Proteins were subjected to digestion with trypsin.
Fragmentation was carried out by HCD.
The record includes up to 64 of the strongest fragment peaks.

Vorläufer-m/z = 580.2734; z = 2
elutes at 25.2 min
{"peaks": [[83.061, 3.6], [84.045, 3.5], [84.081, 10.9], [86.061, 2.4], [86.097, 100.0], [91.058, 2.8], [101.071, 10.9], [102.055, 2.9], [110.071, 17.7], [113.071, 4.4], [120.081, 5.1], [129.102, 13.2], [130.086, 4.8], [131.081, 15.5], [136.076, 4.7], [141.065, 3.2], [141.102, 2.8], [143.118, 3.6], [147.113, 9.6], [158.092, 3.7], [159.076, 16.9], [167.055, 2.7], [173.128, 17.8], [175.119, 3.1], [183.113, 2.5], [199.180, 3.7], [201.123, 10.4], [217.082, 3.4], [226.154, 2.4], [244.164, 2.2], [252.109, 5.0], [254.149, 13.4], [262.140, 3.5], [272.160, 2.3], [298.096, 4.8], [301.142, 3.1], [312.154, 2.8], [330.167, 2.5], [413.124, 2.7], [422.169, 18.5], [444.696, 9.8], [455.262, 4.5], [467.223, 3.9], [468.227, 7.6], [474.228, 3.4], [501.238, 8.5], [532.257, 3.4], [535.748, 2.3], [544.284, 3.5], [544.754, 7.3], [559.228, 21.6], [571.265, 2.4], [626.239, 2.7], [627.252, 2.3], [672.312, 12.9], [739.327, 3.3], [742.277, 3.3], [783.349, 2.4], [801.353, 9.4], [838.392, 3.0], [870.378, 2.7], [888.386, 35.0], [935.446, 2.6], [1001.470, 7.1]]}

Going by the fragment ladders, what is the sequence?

Given a precursor m/z of 580.2734 and a charge of 2+, the neutral mass equals 1158.532 Da.

y ladder from the C-terminus, baseline water + proton = 19.018:
y1 147.113: +128.095 = K
y2 262.140: +115.027 = D
y3 422.169: +160.029 = C(+57.02)
y4 559.228: +137.059 = H
y5 672.312: +113.084 = L/I
y6 801.353: +129.041 = E
y7 888.386: +87.033 = S
y8 1001.470: +113.084 = L/I
Between the last y ion and the whole peptide (MH+): 158.07 = a gap (could be A + S, or G + T, in either order)

Take a proton (1.007) as the start and read the b series from the N-terminus:
b2 159.076: +158.069 = a gap (could be A + S, or G + T, in either order)
b3 272.160: +113.084 = L/I

That gives [gap 158.069]LSELHC(cam)DK; these steps do not settle the rest. L stands for leucine or isoleucine, which have the same mass.

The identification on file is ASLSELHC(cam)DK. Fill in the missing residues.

158.069 Da is AS, whose residues add up to 158.069.
The whole peptide comes to 1158.534 Da, against 1158.532 measured.

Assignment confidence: almost certain
Fragment matches: Imm-E-H2O = 84.05, Imm-K-NH3 = 84.08, Imm-L/I = 86.10, Imm-E = 102.06, Imm-H = 110.07, y1-H2O = 129.10, y1-NH3 = 130.09, a2 = 131.08, b2-H2O = 141.07, y1 = 147.11, b2 = 159.08, internal-SL-CO = 173.13, internal-SL-H2O = 183.11, internal-SL = 201.12, internal-SE = 217.08, a3 = 244.16, b3-H2O = 254.15, y2 = 262.14, b3 = 272.16, internal-HC(cam) = 298.10, internal-LSE-H2O = 312.15, internal-LSE = 330.17, internal-HC(cam)D = 413.12, y3 = 422.17, y7²⁺ = 444.70, internal-SELH = 467.22, y8²⁺ = 501.24, y9-H2O²⁺ = 535.75, y9²⁺ = 544.75, y4 = 559.23, prec-H2O²⁺ = 571.27, y5 = 672.31, y6-H2O = 783.35, y6 = 801.35, y7-H2O = 870.38, y7 = 888.39, y8 = 1001.47